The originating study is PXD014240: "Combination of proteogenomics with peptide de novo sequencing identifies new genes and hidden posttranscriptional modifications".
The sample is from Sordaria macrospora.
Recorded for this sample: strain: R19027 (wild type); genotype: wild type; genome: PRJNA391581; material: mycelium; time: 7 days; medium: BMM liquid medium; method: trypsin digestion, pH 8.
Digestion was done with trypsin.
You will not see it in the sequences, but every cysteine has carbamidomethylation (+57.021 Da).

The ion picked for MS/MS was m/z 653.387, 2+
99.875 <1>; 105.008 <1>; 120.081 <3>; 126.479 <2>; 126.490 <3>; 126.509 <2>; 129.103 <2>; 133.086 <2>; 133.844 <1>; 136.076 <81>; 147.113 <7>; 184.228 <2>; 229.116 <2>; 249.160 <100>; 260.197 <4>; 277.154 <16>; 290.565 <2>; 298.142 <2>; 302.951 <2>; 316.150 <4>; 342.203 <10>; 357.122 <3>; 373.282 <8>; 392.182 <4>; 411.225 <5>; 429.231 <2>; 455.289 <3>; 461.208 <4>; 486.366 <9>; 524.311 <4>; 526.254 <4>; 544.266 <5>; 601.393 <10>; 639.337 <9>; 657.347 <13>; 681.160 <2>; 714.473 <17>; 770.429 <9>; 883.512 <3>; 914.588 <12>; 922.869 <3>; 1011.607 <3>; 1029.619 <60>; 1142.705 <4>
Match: YIDSILDLLLK, 99%
Mods: none
Chemical formula: C62H104N12O18
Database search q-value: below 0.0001
Assigned peaks: 129.103 y1-H2O; 136.076 imm Y; 147.113 y1; 229.116 int(ID); 249.160 a2; 260.197 y2; 277.154 b2; 298.142 int(IDS-H2O); 316.150 int(IDS); 342.203 int(ILD); 373.282 y3; 392.182 b3; 429.231 int(IDSI); 455.289 int(ILDL); 461.208 b4-H2O; 486.366 y4; 601.393 y5; 714.473 y6; 914.588 y8; 1011.607 y9-H2O; 1029.619 y9; 1142.705 y10